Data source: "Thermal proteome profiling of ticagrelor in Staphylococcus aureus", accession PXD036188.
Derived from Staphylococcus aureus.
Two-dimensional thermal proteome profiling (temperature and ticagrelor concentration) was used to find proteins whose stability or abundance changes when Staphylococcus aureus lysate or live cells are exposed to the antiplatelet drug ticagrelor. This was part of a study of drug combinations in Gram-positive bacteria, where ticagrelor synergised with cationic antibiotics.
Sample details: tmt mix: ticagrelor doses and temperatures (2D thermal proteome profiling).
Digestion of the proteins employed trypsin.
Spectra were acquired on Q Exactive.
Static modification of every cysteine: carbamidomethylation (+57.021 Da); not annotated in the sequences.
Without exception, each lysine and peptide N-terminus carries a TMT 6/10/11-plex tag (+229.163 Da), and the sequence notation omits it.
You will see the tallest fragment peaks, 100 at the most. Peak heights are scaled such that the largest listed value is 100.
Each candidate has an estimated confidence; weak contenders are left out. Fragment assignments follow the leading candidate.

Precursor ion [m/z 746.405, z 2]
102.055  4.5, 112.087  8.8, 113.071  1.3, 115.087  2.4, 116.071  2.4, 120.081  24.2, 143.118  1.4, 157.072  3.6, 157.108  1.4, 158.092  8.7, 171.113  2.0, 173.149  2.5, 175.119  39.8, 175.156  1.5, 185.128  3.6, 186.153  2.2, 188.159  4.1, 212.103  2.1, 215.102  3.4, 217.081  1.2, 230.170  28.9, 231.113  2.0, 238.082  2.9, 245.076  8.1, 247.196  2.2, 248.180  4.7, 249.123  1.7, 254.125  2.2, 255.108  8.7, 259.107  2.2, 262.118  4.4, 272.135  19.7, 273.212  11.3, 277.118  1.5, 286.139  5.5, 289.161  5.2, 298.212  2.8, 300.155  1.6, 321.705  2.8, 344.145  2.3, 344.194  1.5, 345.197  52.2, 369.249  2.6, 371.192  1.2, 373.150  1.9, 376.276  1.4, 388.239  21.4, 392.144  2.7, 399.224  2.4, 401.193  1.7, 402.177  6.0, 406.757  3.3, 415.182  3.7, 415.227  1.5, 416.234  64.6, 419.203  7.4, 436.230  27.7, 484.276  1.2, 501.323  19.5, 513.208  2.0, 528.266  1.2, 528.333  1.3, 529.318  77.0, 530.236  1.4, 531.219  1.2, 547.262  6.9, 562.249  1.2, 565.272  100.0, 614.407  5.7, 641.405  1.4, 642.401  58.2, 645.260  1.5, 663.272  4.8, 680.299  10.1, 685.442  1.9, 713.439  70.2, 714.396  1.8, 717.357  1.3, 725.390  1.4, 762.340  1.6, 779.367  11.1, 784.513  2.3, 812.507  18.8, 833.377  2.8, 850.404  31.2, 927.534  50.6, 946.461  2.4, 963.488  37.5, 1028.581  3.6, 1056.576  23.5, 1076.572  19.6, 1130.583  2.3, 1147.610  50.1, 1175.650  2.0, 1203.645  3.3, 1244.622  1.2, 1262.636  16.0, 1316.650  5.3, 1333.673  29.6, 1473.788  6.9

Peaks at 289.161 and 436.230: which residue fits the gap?
The peaks are 147.069 apart, matching phenylalanine (F) with residue mass 147.068.

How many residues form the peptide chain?
Peptide length = 11 residues.

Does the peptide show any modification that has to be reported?
No, none to report.

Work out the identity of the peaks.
{"565.272": "y4", "529.318": "b3", "713.439": "b5", "416.234": "b2", "642.401": "b4", "345.197": "b1", "927.534": "b7", "1147.610": "y10", "175.119": "y1", "963.488": "y8", "850.404": "y7", "230.170": "cleaved tag", "436.230": "y3", "120.081": "imm. F", "1056.576": "b8", "388.239": "a2", "272.135": "y2-NH3", "1076.572": "y9", "501.323": "a3", "812.507": "b6", "779.367": "y6", "680.299": "y5", "112.087": "imm. R-NH3", "158.092": "y1-NH3", "245.076": "internal DE", "419.203": "y3-NH3", "547.262": "y4-H2O", "614.407": "a4", "286.139": "internal AVD", "289.161": "y2", "663.272": "y5-NH3", "102.055": "imm. E", "262.118": "internal FN", "415.182": "internal AVDE", "185.128": "internal AI", "1028.581": "a8", "215.102": "internal VD", "1203.645": "b9", "298.212": "internal AII", "833.377": "y7-NH3", "392.144": "internal DEF", "369.249": "internal AIIA", "946.461": "y8-NH3", "399.224": "internal IAVD", "784.513": "a6", "1130.583": "y10-NH3", "344.145": "internal VDE", "259.107": "internal EF-H2O", "1175.650": "a9", "171.113": "internal AV", "685.442": "a5", "249.123": "internal EF-CO", "762.340": "y6-NH3", "277.118": "internal EF", "157.108": "y1-H2O", "143.118": "internal AV-CO", "217.081": "internal DE-CO"}

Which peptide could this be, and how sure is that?
DAIIAVDEFNR
Estimated confidence: 0.99

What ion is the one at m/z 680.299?
m/z 680.299, ion y5, the last 5 residues (DEFNR), charge 1+.

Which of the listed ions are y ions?
y1, y2, y3, y4, y5, y6, y7, y8, y9 and y10.

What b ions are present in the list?
b1, b2, b3, b4, b5, b6, b7, b8 and b9.

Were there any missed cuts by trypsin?
The peptide contains none.